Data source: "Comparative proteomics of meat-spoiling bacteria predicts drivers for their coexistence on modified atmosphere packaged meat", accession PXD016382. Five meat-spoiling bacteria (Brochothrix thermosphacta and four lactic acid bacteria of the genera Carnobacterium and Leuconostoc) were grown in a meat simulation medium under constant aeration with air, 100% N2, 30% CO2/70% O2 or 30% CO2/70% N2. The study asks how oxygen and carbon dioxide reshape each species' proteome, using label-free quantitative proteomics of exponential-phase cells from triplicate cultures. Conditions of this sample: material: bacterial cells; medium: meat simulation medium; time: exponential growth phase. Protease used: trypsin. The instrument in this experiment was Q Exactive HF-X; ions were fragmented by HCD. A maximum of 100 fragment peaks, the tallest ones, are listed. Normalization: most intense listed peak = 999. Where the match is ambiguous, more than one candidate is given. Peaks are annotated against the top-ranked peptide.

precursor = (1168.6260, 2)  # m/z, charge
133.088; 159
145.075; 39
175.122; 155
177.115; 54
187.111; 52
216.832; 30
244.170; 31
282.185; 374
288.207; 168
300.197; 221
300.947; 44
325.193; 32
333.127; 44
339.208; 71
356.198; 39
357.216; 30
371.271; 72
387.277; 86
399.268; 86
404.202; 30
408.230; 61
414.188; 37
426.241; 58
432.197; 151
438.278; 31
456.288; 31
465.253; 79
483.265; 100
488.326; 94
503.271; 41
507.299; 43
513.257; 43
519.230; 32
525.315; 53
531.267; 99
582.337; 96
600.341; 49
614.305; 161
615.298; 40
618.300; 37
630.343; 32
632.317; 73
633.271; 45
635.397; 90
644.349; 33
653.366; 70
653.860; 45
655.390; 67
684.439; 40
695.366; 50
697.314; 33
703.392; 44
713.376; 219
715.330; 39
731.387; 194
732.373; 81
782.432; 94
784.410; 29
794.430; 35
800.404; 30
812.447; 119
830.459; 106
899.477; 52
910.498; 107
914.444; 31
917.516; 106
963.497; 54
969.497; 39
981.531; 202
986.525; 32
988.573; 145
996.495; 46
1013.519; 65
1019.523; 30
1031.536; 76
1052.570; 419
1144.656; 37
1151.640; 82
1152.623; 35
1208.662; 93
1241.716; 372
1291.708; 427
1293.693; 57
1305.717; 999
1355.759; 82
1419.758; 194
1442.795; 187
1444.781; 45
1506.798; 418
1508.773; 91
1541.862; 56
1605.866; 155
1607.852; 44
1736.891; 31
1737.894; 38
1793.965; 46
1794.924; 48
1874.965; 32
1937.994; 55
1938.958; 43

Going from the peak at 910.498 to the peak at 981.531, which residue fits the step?
The observed gap, 71.033, agrees with the residue mass of alanine (A), 71.037.

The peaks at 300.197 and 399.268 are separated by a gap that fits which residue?
With a residue mass of 99.068, valine (V) matches the gap of 99.071.

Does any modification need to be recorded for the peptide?
Affirmative: oxidation on M18.

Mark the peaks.
m/z 175.122: y1
m/z 288.207: y2
m/z 387.277: y3
m/z 488.326: y4
m/z 635.397: y5
m/z 782.432: y6
m/z 910.498: y7
m/z 981.531: y8
m/z 1052.570: y9
m/z 1151.640: y10
m/z 1208.662: y11
m/z 1305.717: y12
m/z 653.366: y12^2
m/z 1419.758: y13
m/z 1506.798: y14
m/z 1605.866: y15
m/z 1937.994: y19
m/z 969.497: y19^2
m/z 187.111: b2
m/z 300.197: b3
m/z 399.268: b4
m/z 456.288: b5
m/z 600.341: b7
m/z 731.387: b8
m/z 830.459: b9
m/z 1031.536: b11
m/z 988.573: y9-CH4SO
m/z 1144.656: y11-CH4SO
m/z 1241.716: y12-CH4SO
m/z 1355.759: y13-CH4SO
m/z 1442.795: y14-CH4SO
m/z 1541.862: y15-CH4SO
m/z 794.430: y15-H2O^2
m/z 282.185: b3-H2O
m/z 438.278: b5-H2O
m/z 525.315: b6-H2O
m/z 582.337: b7-H2O
m/z 713.376: b8-H2O
m/z 812.447: b9-H2O
m/z 899.477: b10-H2O
m/z 1013.519: b11-H2O
m/z 371.271: a4
m/z 703.392: a8
m/z 325.193: internal PGVA
m/z 333.127: internal GSGM
m/z 357.216: internal SIVG
m/z 432.197: internal MVSN

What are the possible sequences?
VSIVGSGMVSNPGVAAQM[Oxidation]FTVLR
Chance of being right: 99%
Alternatives: none